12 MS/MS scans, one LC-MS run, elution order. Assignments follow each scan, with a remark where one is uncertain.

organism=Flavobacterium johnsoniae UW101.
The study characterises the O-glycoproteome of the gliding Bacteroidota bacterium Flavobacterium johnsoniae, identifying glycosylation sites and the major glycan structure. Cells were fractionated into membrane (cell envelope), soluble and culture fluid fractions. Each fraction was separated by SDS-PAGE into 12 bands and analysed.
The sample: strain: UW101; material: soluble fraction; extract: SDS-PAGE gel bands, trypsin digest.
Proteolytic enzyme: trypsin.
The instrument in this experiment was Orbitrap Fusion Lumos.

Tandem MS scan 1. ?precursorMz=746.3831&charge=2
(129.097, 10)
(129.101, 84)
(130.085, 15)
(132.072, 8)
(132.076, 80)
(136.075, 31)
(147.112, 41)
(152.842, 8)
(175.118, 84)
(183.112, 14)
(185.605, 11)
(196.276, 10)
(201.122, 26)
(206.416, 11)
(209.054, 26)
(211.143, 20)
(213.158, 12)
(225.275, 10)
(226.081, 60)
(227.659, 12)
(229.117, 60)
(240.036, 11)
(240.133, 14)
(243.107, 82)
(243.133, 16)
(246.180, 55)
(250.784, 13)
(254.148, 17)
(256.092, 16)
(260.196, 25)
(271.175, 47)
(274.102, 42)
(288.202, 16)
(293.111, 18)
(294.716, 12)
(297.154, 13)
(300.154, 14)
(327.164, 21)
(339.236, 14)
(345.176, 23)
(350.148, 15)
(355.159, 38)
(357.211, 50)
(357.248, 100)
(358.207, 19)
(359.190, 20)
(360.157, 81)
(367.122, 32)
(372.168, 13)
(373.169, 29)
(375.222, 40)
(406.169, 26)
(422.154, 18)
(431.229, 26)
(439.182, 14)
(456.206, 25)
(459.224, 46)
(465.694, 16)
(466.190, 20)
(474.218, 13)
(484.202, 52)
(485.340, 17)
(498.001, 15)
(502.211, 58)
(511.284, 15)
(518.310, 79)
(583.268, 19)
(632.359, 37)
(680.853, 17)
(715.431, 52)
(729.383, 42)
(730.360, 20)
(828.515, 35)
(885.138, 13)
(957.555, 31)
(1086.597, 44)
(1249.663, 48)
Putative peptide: NQYEEISE[Methyl]KPLK, 90%
Chemical formula: C66H106N16O23 | Calculated mass: 1490.7617 Da
Ions assigned: 147.112 is y1; 260.196 is y2; 357.248 is y3; 485.340 is y4; 715.431 is y6; 828.515 is y7; 957.555 is y8; 1086.597 is y9; 1249.663 is y10; 243.107 is b2; 406.169 is b3; 129.101 is y1-18; 130.085 is y1-17; 339.236 is y3-18; 680.853 is y11-17^2; 226.081 is b2-17; 359.190 is int(SE[Methyl]K); 422.154 is int(YEE); 136.075 is imm Y

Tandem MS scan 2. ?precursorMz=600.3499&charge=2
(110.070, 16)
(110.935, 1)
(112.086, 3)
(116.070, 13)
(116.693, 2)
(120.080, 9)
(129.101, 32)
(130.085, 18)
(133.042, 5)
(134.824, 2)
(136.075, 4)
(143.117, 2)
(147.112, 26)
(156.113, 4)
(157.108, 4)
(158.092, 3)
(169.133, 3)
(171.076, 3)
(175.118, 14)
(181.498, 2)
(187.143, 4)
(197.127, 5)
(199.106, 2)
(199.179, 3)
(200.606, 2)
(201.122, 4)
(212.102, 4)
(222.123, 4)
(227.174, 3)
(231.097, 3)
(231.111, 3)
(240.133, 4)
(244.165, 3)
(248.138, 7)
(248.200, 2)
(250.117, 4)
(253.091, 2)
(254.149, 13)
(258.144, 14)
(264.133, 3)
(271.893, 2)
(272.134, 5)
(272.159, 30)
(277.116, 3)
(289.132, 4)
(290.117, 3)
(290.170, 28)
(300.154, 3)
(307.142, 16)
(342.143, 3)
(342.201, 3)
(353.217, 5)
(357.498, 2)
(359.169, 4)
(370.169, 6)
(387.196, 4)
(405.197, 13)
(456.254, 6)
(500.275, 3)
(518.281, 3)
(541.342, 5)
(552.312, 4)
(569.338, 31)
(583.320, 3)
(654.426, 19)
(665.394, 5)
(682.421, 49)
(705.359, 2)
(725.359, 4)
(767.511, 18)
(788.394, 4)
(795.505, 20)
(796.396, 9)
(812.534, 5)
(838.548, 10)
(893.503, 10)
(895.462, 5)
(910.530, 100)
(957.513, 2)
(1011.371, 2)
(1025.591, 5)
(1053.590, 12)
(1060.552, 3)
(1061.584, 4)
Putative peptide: RDLALLIDE[Methyl]K, 90%
Chemical formula: C53H94N14O17 | Calculated mass: 1198.6921 Da
Ions assigned: 147.112 is y1; 290.170 is y2; 405.197 is y3; 518.281 is y4; 272.134 is b2; 456.254 is b4; 569.338 is b5; 682.421 is b6; 795.505 is b7; 910.530 is b8; 1053.590 is b9; 129.101 is y1-18; 130.085 is y1-17; 272.159 is y2-18; 1025.591 is y9-18; 552.312 is b5-17; 665.394 is b6-17; 893.503 is b8-17; 541.342 is a5; 654.426 is a6; 767.511 is a7; 199.179 is int(LL-28); 227.174 is int(LL); 300.154 is int(DLA); 342.201 is int(LID); 112.086 is imm R-17

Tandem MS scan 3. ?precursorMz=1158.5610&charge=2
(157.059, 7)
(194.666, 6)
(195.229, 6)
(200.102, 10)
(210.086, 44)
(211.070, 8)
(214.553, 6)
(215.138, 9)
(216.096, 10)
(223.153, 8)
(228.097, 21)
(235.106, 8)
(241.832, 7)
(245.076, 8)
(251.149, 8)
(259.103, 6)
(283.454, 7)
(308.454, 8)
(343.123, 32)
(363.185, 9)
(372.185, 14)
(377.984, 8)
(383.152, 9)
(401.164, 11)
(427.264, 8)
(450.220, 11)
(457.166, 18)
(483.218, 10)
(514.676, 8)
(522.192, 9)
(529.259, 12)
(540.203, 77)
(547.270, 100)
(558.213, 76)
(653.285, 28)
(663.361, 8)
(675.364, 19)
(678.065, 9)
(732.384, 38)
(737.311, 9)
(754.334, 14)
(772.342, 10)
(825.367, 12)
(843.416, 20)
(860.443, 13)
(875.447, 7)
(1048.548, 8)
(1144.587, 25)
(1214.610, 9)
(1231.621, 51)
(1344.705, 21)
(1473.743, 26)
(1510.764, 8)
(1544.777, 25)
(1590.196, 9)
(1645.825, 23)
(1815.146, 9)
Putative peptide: [Acetyl]-NADNTLTAEISGNLQGKPSSEK, 90%
Chemical formula: C95H158N28O39 | Calculated mass: 2315.1241 Da
Ions assigned: 363.185 is y3; 450.220 is y4; 547.270 is y5; 675.364 is y6; 732.384 is y7; 860.443 is y8; 1144.587 is y11; 1231.621 is y12; 1344.705 is y13; 1473.743 is y14; 1544.777 is y15; 1645.825 is y16; 157.059 is b1; 228.097 is b2; 343.123 is b3; 457.166 is b4; 558.213 is b5; 772.342 is b7; 529.259 is y5-18; 843.416 is y8-17; 210.086 is b2-18; 211.070 is b2-17; 540.203 is b5-18; 653.285 is b6-18; 754.334 is b7-18; 825.367 is b8-18; 200.102 is a2; 215.138 is int(TL); 216.096 is int(NT); 259.103 is int(SGN); 372.185 is int(ISGN); 401.164 is int(PSSE); 427.264 is int(LQGK)

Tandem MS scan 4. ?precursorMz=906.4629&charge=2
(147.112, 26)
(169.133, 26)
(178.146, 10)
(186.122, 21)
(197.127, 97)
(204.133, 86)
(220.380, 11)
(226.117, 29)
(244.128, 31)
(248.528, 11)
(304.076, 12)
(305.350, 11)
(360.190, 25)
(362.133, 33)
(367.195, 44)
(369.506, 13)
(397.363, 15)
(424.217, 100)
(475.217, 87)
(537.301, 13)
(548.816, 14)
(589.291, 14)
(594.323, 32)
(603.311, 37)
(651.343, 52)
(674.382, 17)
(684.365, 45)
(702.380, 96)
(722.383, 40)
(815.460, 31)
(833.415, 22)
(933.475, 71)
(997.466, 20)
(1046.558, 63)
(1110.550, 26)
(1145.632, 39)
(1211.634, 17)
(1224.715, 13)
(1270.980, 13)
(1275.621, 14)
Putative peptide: [Delta:H(2)C(2)]-IGYDKVIM[Oxidation]QAGGIGYGK, 90%
Calculated mass: 1810.9288 Da
Ions assigned: 147.112 is y1; 204.133 is y2; 367.195 is y3; 424.217 is y4; 537.301 is y5; 594.323 is y6; 651.343 is y7; 722.383 is y8; 997.466 is y10; 1110.550 is y11; 197.127 is b2; 360.190 is b3; 475.217 is b4; 603.311 is b5; 702.380 is b6; 815.460 is b7; 833.415 is b16^2; 186.122 is y2-18; 933.475 is y10-64; 1046.558 is y11-64; 1145.632 is y12-64; 684.365 is b6-18; 1211.634 is b12-64; 169.133 is a2; 674.382 is a6; 244.128 is int(DK)

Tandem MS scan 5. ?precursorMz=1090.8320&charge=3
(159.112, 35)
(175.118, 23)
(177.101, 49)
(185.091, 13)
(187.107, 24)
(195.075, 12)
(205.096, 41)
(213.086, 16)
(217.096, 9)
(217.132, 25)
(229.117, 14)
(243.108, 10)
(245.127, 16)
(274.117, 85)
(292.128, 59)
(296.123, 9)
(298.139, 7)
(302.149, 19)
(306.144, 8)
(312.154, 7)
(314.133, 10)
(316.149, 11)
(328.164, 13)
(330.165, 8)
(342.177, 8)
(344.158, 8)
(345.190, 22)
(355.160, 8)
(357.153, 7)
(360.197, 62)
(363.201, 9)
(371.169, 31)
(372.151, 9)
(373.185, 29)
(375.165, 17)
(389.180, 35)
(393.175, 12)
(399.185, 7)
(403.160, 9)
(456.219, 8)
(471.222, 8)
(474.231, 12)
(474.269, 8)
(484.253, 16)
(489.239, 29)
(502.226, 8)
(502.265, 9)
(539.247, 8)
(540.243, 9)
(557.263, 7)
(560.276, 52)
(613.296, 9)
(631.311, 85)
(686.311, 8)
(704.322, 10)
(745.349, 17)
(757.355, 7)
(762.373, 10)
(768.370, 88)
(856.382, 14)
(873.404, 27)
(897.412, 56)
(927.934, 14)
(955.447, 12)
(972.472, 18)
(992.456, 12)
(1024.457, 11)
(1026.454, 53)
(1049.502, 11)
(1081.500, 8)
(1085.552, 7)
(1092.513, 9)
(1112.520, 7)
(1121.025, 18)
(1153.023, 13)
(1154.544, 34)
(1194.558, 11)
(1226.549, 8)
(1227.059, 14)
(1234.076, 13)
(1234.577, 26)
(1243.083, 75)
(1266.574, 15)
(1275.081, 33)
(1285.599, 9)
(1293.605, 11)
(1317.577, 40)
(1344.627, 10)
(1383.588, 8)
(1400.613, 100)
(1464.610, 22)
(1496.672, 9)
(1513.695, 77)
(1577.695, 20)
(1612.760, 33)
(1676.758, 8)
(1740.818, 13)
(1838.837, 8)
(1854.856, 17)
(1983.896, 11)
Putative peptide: GFSVETTPFGSIENQVIM[Oxidation]M[Dioxidation]KEEHAAEGQR, 90%
Chemical formula: C138H216N38O50S2 | Calculated mass: 3269.4969 Da
Ions assigned: 175.118 is y1; 360.197 is y3; 489.239 is y4; 560.276 is y5; 631.311 is y6; 768.370 is y7; 897.412 is y8; 1026.454 is y9; 1154.544 is y10; 1317.577 is y11; 1464.610 is y12; 1577.695 is y13; 1676.758 is y14; 1024.457 is y17^2; 1153.023 is y20^2; 1226.549 is y21^2; 1275.081 is y22^2; 205.096 is b2; 292.128 is b3; 613.296 is y6-18; 1400.613 is y12-64; 1513.695 is y13-64; 1612.760 is y14-64; 1740.818 is y15-64; 1854.856 is y16-64; 1983.896 is y17-64; 992.456 is y17-64^2; 1121.025 is y20-64^2; 1194.558 is y21-64^2; 1243.083 is y22-64^2; 1266.574 is y22-17^2; 274.117 is b3-18; 373.185 is b4-18; 502.226 is b5-18; 704.322 is b7-18; 177.101 is a2; 159.112 is int(SV-28); 187.107 is int(SV); 217.132 is int(PF-28); 229.117 is int(VE); 243.108 is int(NQ); 245.127 is int(PF); 298.139 is int(SVE-18); 302.149 is int(PFG); 312.154 is int(VET-18); 316.149 is int(SVE); 330.165 is int(VET); 342.177 is int(NQV); 372.151 is int(ENQ); 389.180 is int(PFGS); 502.265 is int(PFGSI); 1227.059 is y21^2 13C

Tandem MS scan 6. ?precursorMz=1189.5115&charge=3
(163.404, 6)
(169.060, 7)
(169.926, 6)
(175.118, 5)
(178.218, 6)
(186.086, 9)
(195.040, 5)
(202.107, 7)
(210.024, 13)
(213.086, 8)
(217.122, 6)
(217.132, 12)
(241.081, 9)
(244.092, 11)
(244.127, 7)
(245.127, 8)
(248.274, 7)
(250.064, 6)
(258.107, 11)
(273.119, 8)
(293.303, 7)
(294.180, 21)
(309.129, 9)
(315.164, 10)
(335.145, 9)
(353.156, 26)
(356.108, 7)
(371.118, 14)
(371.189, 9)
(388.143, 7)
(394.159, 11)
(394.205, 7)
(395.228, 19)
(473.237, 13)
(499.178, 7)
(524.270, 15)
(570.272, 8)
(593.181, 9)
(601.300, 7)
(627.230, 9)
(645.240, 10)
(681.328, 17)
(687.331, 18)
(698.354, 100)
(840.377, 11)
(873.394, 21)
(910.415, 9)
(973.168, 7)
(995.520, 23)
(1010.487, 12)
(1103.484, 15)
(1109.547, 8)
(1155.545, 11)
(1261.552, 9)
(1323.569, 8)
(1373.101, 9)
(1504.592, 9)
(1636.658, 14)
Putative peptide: ANSDQELVAGSVAATEHSVM[Oxidation]C[Carbamidomethyl]MGTTEGEYETFK selected as M+1, 45%; else ANSDQELVAGSVAATEHSVMC[Carbamidomethyl]M[Oxidation]GTTEGEYETFK selected as M+1, 40%
These differ only in where the modification sits.
Ions assigned, assuming the first: 294.180 is y2; 395.228 is y3; 524.270 is y4; 687.331 is y5; 873.394 is y7; 1103.484 is y9; 1261.552 is y11; 186.086 is b2; 273.119 is b3; 388.143 is b4; 645.240 is b6; 1636.658 is b31^2; 169.060 is b2-17; 371.118 is b4-17; 499.178 is b5-17; 627.230 is b6-18; 840.377 is b8-17; 910.415 is b9-18; 245.127 is a3; 244.127 is int(GSV); 315.164 is int(VAGS); 371.189 is int(QEL); 394.159 is int(YET)

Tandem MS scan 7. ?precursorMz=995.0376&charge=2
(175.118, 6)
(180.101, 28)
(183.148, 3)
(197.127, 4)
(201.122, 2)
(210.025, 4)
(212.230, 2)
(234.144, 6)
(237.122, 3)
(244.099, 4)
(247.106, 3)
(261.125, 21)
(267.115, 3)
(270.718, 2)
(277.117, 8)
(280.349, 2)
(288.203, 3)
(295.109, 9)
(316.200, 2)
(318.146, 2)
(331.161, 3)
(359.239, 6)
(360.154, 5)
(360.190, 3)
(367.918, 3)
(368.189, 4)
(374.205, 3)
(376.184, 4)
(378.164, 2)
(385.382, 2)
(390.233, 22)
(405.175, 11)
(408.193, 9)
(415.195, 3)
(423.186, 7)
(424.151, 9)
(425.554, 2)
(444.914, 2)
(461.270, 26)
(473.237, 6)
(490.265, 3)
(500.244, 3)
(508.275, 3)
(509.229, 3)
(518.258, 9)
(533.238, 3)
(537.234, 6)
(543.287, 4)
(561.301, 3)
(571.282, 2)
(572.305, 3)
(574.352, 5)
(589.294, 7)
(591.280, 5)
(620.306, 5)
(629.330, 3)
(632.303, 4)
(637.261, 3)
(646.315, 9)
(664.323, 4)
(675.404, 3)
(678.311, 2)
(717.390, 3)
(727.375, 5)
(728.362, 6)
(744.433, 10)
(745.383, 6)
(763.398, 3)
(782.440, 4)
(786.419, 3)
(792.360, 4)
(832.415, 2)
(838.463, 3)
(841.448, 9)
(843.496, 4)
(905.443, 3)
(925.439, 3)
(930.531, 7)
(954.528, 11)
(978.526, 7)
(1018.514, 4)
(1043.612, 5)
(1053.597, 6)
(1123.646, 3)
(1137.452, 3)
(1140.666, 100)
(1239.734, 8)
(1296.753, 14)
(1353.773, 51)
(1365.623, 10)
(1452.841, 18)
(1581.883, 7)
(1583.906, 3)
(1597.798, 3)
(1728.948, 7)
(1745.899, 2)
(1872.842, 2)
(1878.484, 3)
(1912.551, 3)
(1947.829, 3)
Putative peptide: IM[Oxidation]FEVGGVPLSVAK[Carbamidomethyl]EALR, 70%
Ions assigned: 175.118 is y1; 288.203 is y2; 359.239 is y3; 744.433 is y6; 843.496 is y7; 930.531 is y8; 1043.612 is y9; 1140.666 is y10; 1239.734 is y11; 1296.753 is y12; 1353.773 is y13; 1452.841 is y14; 1581.883 is y15; 1728.948 is y16; 261.125 is b2; 408.193 is b3; 537.234 is b4; 1123.646 is y10-17; 782.440 is y15-18^2; 197.127 is b2-64; 473.237 is b4-64; 572.305 is b5-64; 201.122 is int(LS); 267.115 is int(M[Oxidation]F-28); 277.117 is int(FE); 295.109 is int(M[Oxidation]F); 376.184 is int(FEV); 424.151 is int(M[Oxidation]FE)

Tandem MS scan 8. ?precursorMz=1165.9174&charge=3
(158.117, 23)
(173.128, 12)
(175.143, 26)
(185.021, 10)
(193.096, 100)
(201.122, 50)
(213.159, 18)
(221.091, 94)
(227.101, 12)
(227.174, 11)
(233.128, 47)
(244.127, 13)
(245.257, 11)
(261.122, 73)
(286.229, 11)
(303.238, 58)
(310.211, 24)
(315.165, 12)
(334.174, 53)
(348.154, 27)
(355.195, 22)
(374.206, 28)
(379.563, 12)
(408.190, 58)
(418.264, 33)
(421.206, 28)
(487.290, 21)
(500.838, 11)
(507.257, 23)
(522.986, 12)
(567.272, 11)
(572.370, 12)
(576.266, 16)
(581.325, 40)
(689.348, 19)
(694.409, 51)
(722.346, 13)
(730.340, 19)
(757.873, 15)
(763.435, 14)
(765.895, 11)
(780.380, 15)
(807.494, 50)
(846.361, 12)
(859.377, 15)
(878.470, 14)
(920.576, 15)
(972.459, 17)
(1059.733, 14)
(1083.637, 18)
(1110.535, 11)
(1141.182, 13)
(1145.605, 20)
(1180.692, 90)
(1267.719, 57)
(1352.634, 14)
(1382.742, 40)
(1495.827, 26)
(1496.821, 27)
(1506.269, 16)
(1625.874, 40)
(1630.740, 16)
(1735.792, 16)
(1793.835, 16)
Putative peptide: GYLSPYFVTNPEKM[Oxidation]EVELDSPYILLYDKK[Dimethyl], 80%; else GYLSPYFVTNPEKM[Oxidation]EVELDSPYILLYDK[Dimethyl]K, 10%
These differ only in where the modification sits.
Ions assigned, assuming the first: 175.143 is y1; 303.238 is y2; 418.264 is y3; 581.325 is y4; 694.409 is y5; 807.494 is y6; 920.576 is y7; 1083.637 is y8; 1180.692 is y9; 1267.719 is y10; 1382.742 is y11; 1495.827 is y12; 221.091 is b2; 334.174 is b3; 421.206 is b4; 158.117 is y1-17; 201.122 is y3-17^2; 193.096 is a2; 227.101 is int(PE); 227.174 is int(IL); 233.128 is int(PY-28); 244.127 is int(DK); 261.122 is int(PY); 315.165 is int(VTN); 348.154 is int(SPY); 355.195 is int(PEK); 374.206 is int(PYI); 408.190 is int(PYF); 487.290 is int(PYIL); 507.257 is int(PYFV); 722.346 is int(PYFVTN); 730.340 is int(PEKM[Oxidation]EV); 763.435 is int(PYILLY); 1496.821 is y12 13C

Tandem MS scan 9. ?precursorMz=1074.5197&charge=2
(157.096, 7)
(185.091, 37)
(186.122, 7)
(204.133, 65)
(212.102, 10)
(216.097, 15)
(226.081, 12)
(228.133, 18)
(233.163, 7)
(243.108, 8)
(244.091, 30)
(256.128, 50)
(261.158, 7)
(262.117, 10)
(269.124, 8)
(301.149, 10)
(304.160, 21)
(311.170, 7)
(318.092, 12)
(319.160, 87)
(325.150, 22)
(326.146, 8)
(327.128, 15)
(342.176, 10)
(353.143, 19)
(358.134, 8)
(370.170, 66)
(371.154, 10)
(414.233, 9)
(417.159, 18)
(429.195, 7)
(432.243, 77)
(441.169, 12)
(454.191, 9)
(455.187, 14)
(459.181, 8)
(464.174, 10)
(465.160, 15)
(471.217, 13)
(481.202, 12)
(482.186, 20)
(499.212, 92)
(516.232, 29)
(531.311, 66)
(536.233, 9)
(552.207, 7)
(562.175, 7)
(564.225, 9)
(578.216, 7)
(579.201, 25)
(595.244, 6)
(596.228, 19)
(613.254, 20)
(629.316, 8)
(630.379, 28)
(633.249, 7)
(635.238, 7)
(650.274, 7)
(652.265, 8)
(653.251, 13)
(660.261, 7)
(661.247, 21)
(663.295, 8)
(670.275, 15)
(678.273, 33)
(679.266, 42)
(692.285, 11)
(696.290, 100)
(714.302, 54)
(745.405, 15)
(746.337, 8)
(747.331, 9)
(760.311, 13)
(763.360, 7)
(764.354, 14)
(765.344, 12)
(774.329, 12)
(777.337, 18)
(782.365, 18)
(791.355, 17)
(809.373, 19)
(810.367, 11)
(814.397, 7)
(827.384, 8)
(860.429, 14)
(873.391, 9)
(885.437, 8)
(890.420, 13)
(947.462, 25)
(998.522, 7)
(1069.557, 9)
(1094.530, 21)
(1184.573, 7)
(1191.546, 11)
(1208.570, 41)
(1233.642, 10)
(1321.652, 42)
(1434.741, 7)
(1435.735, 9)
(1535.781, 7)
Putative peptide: [Delta:H(2)C(2)]-TGANENTIINFSDDVVIDGK, 85%
Calculated mass: 2147.0382 Da
Ions assigned: 204.133 is y2; 319.160 is y3; 432.243 is y4; 531.311 is y5; 630.379 is y6; 745.405 is y7; 860.429 is y8; 947.462 is y9; 1094.530 is y10; 1208.570 is y11; 1321.652 is y12; 1434.741 is y13; 1535.781 is y14; 185.091 is b2; 256.128 is b3; 370.170 is b4; 499.212 is b5; 613.254 is b6; 714.302 is b7; 827.384 is b8; 186.122 is y2-18; 301.149 is y3-18; 414.233 is y4-18; 1191.546 is y11-17; 353.143 is b4-17; 481.202 is b5-18; 482.186 is b5-17; 595.244 is b6-18; 596.228 is b6-17; 696.290 is b7-18; 809.373 is b8-18; 157.096 is a2; 228.133 is a3; 342.176 is a4; 471.217 is a5; 216.097 is int(NT); 226.081 is int(NE-18); 243.108 is int(GAN); 244.091 is int(NE); 262.117 is int(NF); 318.092 is int(SDD); 358.134 is int(NEN); 417.159 is int(SDDV); 429.195 is int(DDVV); 459.181 is int(NENT); 464.174 is int(NFSD); 465.160 is int(FSDD); 1435.735 is y13 13C

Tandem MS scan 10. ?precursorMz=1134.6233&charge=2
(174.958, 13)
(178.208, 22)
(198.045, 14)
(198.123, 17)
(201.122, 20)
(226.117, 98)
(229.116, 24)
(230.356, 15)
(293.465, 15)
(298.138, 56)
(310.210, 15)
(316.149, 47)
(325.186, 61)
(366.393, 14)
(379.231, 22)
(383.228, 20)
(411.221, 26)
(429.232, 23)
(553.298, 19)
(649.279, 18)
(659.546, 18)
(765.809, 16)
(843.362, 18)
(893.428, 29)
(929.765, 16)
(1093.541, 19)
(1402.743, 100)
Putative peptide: LN[Deamidated]SLLPQVPVISINIQDFEK, 85%
Chemical formula: C104H170N24O32 | Calculated mass: 2267.2413 Da
Ions assigned: 893.428 is y7; 1093.541 is y9; 1402.743 is y12; 229.116 is b2; 316.149 is b3; 429.232 is b4; 649.279 is y5-17; 298.138 is b3-18; 411.221 is b4-18; 201.122 is a2; 198.123 is int(PQ-28); 226.117 is int(PQ); 310.210 is int(PVI); 325.186 is int(PQV)

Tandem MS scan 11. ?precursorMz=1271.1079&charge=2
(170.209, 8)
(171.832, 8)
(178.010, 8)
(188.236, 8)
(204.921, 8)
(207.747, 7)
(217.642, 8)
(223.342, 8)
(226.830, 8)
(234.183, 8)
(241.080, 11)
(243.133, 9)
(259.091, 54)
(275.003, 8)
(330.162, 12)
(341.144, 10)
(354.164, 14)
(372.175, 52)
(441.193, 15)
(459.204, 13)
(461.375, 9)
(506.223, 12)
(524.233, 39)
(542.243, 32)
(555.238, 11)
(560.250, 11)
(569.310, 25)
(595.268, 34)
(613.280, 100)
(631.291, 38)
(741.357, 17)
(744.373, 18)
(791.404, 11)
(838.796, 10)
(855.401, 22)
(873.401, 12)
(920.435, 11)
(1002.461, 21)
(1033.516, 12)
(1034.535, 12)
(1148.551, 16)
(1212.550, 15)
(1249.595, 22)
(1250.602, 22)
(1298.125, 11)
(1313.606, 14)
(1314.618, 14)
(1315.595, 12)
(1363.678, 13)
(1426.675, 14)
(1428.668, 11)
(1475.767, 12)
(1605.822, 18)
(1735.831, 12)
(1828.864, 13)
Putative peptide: [Acetyl]-TDLSTAIEELLTDIENGDKFM[Oxidation]K, 90%
Chemical formula: C109H177N25O42S | Calculated mass: 2540.2204 Da
Ions assigned: 569.310 is y4; 741.357 is y6; 855.401 is y7; 1212.550 is y10; 1313.606 is y11; 1426.675 is y12; 259.091 is b2; 372.175 is b3; 459.204 is b4; 560.250 is b5; 631.291 is b6; 744.373 is b7; 1002.461 is b9; 791.404 is y7-64; 1148.551 is y10-64; 1249.595 is y11-64; 1475.767 is y13-64; 241.080 is b2-18; 354.164 is b3-18; 441.193 is b4-18; 542.243 is b5-18; 613.280 is b6-18; 243.133 is int(IE); 1250.602 is y11-64 13C; 1314.618 is y11 13C

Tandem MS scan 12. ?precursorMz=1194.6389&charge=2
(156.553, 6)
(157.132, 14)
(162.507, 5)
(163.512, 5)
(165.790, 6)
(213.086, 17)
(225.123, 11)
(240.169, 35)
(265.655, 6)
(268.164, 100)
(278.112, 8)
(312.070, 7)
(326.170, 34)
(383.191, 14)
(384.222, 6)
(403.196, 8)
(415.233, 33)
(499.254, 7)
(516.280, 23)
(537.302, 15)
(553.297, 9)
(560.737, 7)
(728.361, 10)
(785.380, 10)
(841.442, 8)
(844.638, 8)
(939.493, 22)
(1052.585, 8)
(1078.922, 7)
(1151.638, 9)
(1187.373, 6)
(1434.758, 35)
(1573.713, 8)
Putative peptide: [Delta:H(2)C(2)]-IQFTPDLLPADVIGTMIYNIK, 90%
Calculated mass: 2387.2811 Da
Ions assigned: 537.302 is y4; 939.493 is y8; 1052.585 is y9; 1151.638 is y10; 1434.758 is y13; 268.164 is b2; 415.233 is b3; 516.280 is b4; 728.361 is b6; 841.442 is b7; 499.254 is b4-17; 240.169 is a2; 213.086 is int(PD); 278.112 is int(YN); 326.170 is int(PDL); 383.191 is int(PADV); 403.196 is int(IGTM); 553.297 is int(PADVIG)